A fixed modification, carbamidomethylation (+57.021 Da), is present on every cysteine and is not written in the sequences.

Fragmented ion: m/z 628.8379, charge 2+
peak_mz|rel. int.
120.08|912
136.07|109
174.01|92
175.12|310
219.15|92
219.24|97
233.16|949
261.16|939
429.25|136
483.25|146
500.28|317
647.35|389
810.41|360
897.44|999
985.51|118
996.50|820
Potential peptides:
1. LFVSYFPLDR (almost certain)
Matched intensity: 94%
Bonds covered: 6 of 9
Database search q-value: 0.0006
Protein match: Putative RNA-binding protein R05D3.8 (R05D3.8, P34541)
Residues: 157-166
Taxon: Caenorhabditis elegans
Order not fixed by the main ion series: L1-F2, P7-D9
Marked peaks: F immonium (120.08); Y immonium (136.07); y1 (175.12); a2 (233.16); b2 (261.16); b4-H2O (429.25); y4-NH3 (483.25); y4 (500.28); y5 (647.35); y6 (810.41); y7 (897.44); y8 (996.50)

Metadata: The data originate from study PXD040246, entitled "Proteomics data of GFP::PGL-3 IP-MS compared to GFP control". Sample origin: Caenorhabditis elegans. Immunoprecipitation-mass spectrometry was used to identify protein components of PGL granules in heat-stressed Caenorhabditis elegans embryos. GFP::PGL-3 was pulled down with GFP-Trap beads from extracts of embryos grown at 26 °C and compared with a GFP-only control pull-down. Sample details: material: embryos; treatment: heat stress (26 °C); extract: GFP-Trap immunoprecipitation. Protease used: trypsin. Instrument used: Orbitrap Exploris 480. Fragmentation used: HCD.